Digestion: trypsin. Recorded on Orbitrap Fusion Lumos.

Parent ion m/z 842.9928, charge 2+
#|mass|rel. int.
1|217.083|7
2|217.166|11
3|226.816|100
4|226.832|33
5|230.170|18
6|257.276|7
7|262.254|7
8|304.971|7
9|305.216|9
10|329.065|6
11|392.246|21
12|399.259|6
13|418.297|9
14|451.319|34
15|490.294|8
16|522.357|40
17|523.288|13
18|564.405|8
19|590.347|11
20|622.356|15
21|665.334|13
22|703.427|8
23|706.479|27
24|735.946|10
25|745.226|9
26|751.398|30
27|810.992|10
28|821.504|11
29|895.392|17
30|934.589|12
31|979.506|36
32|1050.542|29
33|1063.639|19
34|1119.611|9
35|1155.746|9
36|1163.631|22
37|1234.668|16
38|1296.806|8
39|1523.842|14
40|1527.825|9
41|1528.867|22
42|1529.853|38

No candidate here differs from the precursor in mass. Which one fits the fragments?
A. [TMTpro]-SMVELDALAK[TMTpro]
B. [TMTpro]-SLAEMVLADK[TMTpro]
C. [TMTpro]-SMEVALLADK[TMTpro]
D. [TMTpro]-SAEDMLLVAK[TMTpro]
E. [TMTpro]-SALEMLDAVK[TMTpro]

A.

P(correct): 99%
Fragment ions:
* 451.319 = y1
* 522.357 = y2
* 706.479 = y4
* 821.504 = y5
* 934.589 = y6
* 1063.639 = y7
* 392.246 = b1
* 523.288 = b2
* 622.356 = b3
* 751.398 = b4
* 979.506 = b6
* 1050.542 = b7
* 1163.631 = b8
* 1234.668 = b9
* 305.216 = tag ion